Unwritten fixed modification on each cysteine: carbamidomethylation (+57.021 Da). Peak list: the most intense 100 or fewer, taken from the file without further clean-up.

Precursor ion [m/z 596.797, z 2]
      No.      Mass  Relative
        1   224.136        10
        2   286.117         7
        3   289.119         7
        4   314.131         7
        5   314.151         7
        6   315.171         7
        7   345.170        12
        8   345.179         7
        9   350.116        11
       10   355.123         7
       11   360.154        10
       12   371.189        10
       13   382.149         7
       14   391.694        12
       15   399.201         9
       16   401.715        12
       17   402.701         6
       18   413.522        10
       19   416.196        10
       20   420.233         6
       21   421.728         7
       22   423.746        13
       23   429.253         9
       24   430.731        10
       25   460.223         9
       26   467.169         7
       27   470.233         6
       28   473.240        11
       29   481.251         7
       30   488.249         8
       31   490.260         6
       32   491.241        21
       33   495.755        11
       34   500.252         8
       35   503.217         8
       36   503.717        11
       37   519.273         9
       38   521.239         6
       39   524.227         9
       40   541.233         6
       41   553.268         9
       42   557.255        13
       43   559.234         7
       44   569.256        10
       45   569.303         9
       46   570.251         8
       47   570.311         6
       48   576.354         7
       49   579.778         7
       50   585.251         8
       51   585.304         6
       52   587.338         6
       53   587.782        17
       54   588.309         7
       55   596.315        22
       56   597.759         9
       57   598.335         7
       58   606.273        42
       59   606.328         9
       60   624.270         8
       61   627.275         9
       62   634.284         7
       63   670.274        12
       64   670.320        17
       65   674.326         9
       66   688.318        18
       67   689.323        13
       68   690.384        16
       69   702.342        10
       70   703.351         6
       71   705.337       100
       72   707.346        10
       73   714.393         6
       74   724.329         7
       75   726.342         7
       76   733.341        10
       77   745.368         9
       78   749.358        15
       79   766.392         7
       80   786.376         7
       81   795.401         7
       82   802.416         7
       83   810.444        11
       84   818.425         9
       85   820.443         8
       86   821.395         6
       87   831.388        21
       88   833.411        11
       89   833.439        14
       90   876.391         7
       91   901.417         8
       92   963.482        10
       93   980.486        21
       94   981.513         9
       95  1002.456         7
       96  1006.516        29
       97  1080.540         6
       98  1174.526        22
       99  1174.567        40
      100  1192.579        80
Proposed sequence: LMDKDVEGGTK (85%) / LMDKVDEGGTK (5%)
Chemical formula: C49H85N13O19S
Theoretical neutral mass: 1191.5805 Da
Matched intensity: 29%
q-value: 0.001
Observed mass: 1191.579 Da
Stretches of unproven order: L1-D3, D5-V6, G8-K11
What each peak is, assuming the first: 491.241 y5, 705.337 y7, 833.439 y8, 360.154 b3, 488.249 b4, 702.342 b6, 831.388 b7, 416.196 b7++, 345.179 y4-NH3, 473.240 y5-H2O, 688.318 y7-NH3, 470.233 b4-H2O, 587.782 precursor-H2O++, 1192.579 precursor, 689.323 y7-NH3 M+1, 703.351 b6 M+1

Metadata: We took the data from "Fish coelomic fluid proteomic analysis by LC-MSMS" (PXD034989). The peptides result from digestion with trypsin. The peptides were measured on timsTOF Pro.